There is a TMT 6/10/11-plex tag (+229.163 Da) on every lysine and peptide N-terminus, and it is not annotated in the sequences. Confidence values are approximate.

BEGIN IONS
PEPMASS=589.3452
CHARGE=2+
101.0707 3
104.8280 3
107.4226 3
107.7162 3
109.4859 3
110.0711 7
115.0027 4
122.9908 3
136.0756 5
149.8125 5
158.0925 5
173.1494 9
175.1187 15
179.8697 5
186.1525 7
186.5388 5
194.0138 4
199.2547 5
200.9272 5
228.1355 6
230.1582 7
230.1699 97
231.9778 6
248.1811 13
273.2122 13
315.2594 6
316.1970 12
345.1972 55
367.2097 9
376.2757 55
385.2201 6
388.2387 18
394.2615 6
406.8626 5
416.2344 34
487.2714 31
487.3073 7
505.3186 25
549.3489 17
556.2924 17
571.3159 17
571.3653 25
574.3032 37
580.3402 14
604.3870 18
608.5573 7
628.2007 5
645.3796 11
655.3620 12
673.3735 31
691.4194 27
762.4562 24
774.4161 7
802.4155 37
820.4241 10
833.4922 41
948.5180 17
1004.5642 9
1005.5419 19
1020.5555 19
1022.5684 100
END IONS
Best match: DAASVEK (near certain, 99%)
Chemical formula: C45[13C]8H90N10[15N]2O17; Calculated monoisotopic mass: 1176.6756 Da; Matched intensity: 58%; Cleavages seen: 6 of 6; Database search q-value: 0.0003; Order not fixed by the main ion series: none
Matched peaks: 376.2757 [y(1)], 505.3186 [y(2)], 604.3870 [y(3)], 691.4194 [y(4)], 762.4562 [y(5)], 833.4922 [y(6)], 345.1972 [b(1)], 416.2344 [b(2)], 487.2714 [b(3)], 574.3032 [b(4)], 673.3735 [b(5)], 802.4155 [b(6)], 487.3073 [y(2)-H2O], 556.2924 [b(4)-H2O], 655.3620 [b(5)-H2O], 388.2387 [a(2)], 645.3796 [a(5)], 774.4161 [a(6)], 580.3402 [parent-H2O^2], 230.1699 [tag ion]

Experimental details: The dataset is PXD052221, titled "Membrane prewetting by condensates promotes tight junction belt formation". Biological source: Canis lupus familiaris. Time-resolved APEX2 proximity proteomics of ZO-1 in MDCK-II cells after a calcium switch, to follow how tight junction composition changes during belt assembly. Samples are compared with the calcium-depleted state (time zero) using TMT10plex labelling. Conditions of this sample: strain: MDCK-II. Proteins were proteolysed with trypsin. Tandem mass spectra were obtained on Orbitrap Fusion Lumos.